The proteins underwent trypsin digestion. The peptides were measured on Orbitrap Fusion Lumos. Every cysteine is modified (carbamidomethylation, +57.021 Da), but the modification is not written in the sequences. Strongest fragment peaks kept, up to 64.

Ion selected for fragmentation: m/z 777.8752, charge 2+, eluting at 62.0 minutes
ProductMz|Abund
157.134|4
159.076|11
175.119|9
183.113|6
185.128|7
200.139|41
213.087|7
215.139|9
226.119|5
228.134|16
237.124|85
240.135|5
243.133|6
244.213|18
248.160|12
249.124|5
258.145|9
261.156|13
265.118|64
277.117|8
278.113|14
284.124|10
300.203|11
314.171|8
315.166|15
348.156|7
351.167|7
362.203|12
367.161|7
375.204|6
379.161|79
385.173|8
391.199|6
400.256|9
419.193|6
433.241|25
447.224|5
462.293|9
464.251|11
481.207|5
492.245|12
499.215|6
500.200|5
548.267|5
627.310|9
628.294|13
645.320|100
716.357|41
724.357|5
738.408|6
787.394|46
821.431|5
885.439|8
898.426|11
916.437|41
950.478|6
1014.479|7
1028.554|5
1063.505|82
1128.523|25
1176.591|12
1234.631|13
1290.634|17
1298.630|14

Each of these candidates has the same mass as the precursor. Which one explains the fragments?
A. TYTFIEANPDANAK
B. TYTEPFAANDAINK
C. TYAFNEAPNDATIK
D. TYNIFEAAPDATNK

D, TYNIFEAAPDATNK.

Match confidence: very high, 99%
Annotation:
  200.139 NI-CO internal
  213.087 PD internal
  228.134 NI internal
  237.124 a2
  240.135 AAP internal
  249.124 FE-CO internal
  261.156 y2
  265.118 b2
  277.117 FE internal
  278.113 YN internal
  284.124 APD internal
  348.156 FEA internal
  351.167 a3
  362.203 y3
  375.204 NIF internal
  379.161 b3
  385.173 PDAT internal
  391.199 YNI internal
  419.193 FEAA internal
  433.241 y4
  464.251 a4
  492.245 b4
  499.215 PDATN internal
  548.267 y5
  627.310 y6-H2O
  628.294 y6-NH3
  645.320 y6
  716.357 y7
  787.394 y8
  898.426 y9-H2O
  916.437 y9
  1063.505 y10
  1176.591 y11
  1290.634 y12
Another precursor seems to contribute: TGVGINEM(ox)FETLTK/2 at m/z 778.39, with b2 159.076, y2 248.160, b3 258.145, b4 315.166, y4 462.293, y6 738.408, y7 885.439, y8 1014.479, y9 1128.523, y11 1298.630